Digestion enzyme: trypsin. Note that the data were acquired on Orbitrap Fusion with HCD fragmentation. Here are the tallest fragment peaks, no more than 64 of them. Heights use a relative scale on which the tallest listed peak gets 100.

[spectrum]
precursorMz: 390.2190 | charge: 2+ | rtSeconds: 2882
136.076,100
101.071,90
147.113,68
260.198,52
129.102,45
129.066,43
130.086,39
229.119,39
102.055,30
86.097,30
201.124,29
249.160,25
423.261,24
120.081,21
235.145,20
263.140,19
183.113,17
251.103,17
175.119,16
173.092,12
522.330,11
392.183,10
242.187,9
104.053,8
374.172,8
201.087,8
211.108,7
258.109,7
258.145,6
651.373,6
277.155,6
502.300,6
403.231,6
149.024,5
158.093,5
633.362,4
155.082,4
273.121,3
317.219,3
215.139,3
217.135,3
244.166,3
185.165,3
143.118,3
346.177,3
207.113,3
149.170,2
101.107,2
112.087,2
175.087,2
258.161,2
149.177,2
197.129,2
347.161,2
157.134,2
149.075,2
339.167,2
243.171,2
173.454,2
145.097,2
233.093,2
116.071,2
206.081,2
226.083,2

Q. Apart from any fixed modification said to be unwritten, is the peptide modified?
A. No reportable modification.

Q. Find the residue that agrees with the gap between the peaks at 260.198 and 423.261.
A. Between the peaks lies a gap of 163.063, matching tyrosine (Y), for which the residue mass is 163.063.

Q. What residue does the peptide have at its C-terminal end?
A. K, that is, lysine.

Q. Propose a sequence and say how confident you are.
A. {"GAEVYLK": "98%"}

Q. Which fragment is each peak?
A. 147.113 y1 +K, 260.198 y2 +L, 423.261 y3 +Y, 522.330 y4 +V, 651.373 y5 +E, 129.066 b2 +GA, 258.109 b3 +E, 129.102 y1-H2O, 130.086 y1-NH3, 242.187 y2-H2O, 243.171 y2-NH3, 633.362 y5-H2O, 339.167 b4-H2O, 101.071 a2, 173.092 internal AE-CO, 201.087 internal AE, 201.124 internal EV-CO, 211.108 internal EV-H2O, 229.119 internal EV, 235.145 internal VY-CO, 249.160 internal YL-CO, 263.140 internal VY, 277.155 internal YL, 374.172 internal EVY-H2O, 392.183 internal EVY, 86.097 immonium L/I, 101.107 immonium K, 102.055 immonium E, 136.076 immonium Y

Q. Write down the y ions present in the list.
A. y1, y2, y3, y4 and y5.

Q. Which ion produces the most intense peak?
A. Peak m/z 136.076 -> immonium Y: the immonium ion of tyrosine.

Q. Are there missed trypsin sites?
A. There are none.

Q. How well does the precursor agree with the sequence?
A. With a calculated m/z of 390.2185, the error comes to +1.2 ppm.